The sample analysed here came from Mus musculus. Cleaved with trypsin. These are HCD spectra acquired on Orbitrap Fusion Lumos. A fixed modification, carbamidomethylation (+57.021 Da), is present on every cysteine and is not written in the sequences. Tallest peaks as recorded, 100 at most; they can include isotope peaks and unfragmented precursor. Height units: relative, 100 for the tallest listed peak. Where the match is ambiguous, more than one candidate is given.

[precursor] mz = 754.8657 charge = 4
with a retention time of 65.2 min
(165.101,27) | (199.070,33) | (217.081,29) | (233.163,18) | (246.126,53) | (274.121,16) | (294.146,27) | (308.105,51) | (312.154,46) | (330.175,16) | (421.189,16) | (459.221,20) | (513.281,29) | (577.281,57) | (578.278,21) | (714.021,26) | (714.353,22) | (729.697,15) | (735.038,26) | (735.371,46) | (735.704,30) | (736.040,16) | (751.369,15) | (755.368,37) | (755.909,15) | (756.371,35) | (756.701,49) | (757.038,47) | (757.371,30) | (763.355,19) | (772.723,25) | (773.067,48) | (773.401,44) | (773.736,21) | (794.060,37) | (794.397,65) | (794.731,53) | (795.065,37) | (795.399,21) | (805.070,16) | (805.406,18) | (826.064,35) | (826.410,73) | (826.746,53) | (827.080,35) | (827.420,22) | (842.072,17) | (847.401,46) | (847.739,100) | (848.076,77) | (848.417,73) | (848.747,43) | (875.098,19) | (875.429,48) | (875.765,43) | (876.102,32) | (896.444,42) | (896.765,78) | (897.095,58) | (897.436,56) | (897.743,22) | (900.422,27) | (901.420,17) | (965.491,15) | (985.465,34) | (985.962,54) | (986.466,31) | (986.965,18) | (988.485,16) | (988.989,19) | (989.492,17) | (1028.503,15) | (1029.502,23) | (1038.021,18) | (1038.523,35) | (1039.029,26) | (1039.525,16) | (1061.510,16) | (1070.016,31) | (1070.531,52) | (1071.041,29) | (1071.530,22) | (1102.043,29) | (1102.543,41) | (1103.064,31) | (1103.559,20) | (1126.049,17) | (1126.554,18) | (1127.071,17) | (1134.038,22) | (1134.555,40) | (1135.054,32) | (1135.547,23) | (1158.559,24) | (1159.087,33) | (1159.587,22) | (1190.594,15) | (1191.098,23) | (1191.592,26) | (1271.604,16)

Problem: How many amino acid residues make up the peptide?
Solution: The peptide is 23 residues long.

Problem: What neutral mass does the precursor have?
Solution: The expression (m/z − 1.00728) × 4 evaluates to 3015.434 Da.

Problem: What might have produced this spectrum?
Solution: ESIFCIQYNVRAFM(+15.99)NVKHWPWM(+15.99)K
Certainty: almost certain

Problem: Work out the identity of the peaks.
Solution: 847.739: y19+++ iso1; 848.076: y19+++ iso2; 848.417: y19+++ iso3; 794.397: y18+++ iso1; 577.281: y4; 985.962: b16-H2O++; 794.731: y18+++ iso2; 312.154: b3-H2O; 847.401: y19+++; 896.444: y20+++; 1102.543: y17-CH4SO++ iso1; 795.065: y18+++ iso3; 794.060: y18+++; 1038.523: y16-CH4SO++ iso1; 199.070: b2-H2O; 986.466: b16-H2O++ iso1; 1070.016: y16++; 513.281: y4-CH4SO; 1102.043: y17-CH4SO++; 217.081: b2; 900.422: y6; 294.146: y2; 1191.592: y18++ iso2; 1039.029: y16-CH4SO++ iso2; 1191.098: y18++ iso1; 1134.038: y17++; 459.221: b4-H2O; 763.355: y5; 988.989: y15++ iso1; 986.965: b16-H2O++ iso2; 1038.021: y16-CH4SO++; 901.420: y6 iso1; 989.492: y15++ iso2; 988.485: y15++; 1061.510: y16-NH3++; 421.189: int. IFC; 1039.525: y16-CH4SO++ iso3; 1028.503: y7; 1190.594: y18++

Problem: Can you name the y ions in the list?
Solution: y2, y4, y5, y6, y7, y15, y16, y17, y18, y19 and y20.

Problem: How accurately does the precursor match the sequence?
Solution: Against the calculated m/z of 754.8659, the error is -0.3 ppm.

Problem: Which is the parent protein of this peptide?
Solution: Myosin-4 (Myh4, Q5SX39), residues 813 to 835 (other genes whose proteins hold it: 2).